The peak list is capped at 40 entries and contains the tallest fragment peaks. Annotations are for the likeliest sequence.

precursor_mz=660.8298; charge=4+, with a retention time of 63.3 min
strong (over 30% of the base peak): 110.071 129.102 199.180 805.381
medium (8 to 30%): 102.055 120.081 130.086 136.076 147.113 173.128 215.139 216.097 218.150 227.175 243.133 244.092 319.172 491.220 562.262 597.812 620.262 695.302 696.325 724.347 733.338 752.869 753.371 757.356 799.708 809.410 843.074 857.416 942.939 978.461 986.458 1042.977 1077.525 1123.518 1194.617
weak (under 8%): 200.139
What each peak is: 102.055 -> Imm-E; 110.071 -> Imm-H; 129.102 -> y1-H2O; 130.086 -> y1-NH3; 136.076 -> Imm-Y; 147.113 -> y1; 199.180 -> a2; 200.139 -> y2-H2O; 215.139 -> int. EL-CO; 216.097 -> int. NE-CO; 218.150 -> y2; 227.175 -> b2; 243.133 -> int. EL; 244.092 -> int. NE; 562.262 -> y9^2; 724.347 -> y18^3; 757.356 -> y12^2; 805.381 -> y20^3; 843.074 -> y21^3; 857.416 -> y7; 942.939 -> y15^2; 986.458 -> y8; 1123.518 -> y9
Leading candidate: LLNESAKEELYNLHEEMEHLAK
Conf.: strong
Could also be: none
Mods: none
Elemental formula: C115H182N30O39S
Precursor error: -0.0 ppm
Matched intensity: 72%
Protein match: Dynein axonemal heavy chain 10 (DNAH10, Q8IVF4)
Residues: 1072-1093
Protein's organism: Homo sapiens
Measured neutral mass: 2639.290 Da

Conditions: Source species: Homo sapiens. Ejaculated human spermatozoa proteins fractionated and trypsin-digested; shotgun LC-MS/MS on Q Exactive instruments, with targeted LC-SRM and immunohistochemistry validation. The protease here was trypsin. Frag. method: HCD.